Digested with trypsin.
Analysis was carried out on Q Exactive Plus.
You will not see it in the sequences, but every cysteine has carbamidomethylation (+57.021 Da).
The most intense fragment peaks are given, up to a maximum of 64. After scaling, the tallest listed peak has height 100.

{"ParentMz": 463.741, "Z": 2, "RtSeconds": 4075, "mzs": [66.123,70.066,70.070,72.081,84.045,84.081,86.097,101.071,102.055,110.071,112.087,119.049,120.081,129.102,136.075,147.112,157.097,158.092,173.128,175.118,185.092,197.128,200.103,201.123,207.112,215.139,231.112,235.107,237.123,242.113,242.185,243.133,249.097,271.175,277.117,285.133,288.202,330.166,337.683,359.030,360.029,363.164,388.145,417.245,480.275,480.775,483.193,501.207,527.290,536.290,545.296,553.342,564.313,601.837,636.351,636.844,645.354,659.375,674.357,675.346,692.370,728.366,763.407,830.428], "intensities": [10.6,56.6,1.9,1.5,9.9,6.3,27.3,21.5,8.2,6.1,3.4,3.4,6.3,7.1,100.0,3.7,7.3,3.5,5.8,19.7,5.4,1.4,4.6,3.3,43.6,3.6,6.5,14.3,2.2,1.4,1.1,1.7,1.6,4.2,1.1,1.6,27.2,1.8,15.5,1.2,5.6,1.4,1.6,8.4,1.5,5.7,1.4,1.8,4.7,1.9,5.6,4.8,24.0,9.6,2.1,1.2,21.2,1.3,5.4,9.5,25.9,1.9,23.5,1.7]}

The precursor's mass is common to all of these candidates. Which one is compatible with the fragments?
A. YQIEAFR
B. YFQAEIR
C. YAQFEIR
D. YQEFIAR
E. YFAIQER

Answer: C (YAQFEIR). A count of matched b and y ions gives 2 for A, 4 for B, 8 for C, 2 for D and 3 for E.

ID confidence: near certain
Peaks accounted for: immonium E-H2O = 84.045; immonium L/I = 86.097; immonium Q = 101.071; immonium E = 102.055; immonium R-NH3 = 112.087; immonium F = 120.081; immonium Y = 136.075; y1-NH3 = 158.092; y1 = 175.118; int. AQ = 200.103; a2 = 207.112; int. EI-CO = 215.139; b2 = 235.107; int. EI = 243.133; y2-NH3 = 271.175; int. FE = 277.117; y2 = 288.202; y5-H2O^2 = 337.683; b3 = 363.164; y3 = 417.245; y4 = 564.313; y5-H2O = 674.357; y5-NH3 = 675.346; y5 = 692.370; y6 = 763.407